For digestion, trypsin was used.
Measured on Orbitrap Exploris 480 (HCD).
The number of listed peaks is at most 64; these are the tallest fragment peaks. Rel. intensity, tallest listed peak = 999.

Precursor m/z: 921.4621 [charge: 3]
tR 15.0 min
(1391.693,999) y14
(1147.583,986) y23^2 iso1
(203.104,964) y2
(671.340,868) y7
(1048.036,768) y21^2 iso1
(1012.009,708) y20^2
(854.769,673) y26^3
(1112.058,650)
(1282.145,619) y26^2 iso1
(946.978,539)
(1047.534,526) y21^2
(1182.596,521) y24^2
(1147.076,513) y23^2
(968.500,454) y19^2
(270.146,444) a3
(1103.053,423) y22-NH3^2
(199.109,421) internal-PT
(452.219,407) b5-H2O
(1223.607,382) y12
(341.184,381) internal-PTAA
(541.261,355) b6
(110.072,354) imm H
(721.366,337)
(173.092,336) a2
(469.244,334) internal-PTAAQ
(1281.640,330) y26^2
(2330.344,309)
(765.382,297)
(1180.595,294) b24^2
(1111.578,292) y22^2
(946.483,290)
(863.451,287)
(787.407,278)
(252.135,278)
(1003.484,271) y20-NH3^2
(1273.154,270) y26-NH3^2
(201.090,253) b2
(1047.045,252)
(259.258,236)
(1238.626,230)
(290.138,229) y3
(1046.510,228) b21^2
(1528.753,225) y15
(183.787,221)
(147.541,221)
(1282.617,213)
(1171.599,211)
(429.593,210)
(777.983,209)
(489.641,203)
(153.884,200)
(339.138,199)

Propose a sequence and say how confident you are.
AEPTAAQASPNPVHPAPSRPDPGNISPS
Confidence in the match: 0.99
Next best: none in contention